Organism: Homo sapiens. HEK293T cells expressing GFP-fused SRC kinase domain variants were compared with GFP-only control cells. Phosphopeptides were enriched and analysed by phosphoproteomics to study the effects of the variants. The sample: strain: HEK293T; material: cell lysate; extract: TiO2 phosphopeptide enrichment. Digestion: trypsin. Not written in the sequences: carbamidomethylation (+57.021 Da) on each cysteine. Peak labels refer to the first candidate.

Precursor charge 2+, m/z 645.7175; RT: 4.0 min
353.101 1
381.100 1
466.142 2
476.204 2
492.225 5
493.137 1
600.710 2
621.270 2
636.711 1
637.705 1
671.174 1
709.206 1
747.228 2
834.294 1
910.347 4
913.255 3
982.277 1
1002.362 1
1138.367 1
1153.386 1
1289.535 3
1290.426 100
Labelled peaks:
| m/z | ion |
|---|---|
| 353.10 | a2 |
| 381.10 | b2 |
| 492.23 | y4 |
| 621.27 | y5 |
| 636.71 | precursor-H2O(2+) |
| 910.35 | y7 |
| 913.26 | b6 |
| 1153.39 | y8 |
First choice: HY[+79.9663]ECENCAK (prob. 0.90)
Mods: phosphorylation on Y2; Precursor mass error: -0.1 ppm; Cleavages seen: 5 of 8; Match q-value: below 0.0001; Source protein: Histone-lysine N-methyltransferase MECOM (MECOM, Q03112); Taxon: Homo sapiens; Residues the ladder does not order: E3-C4, C7-K9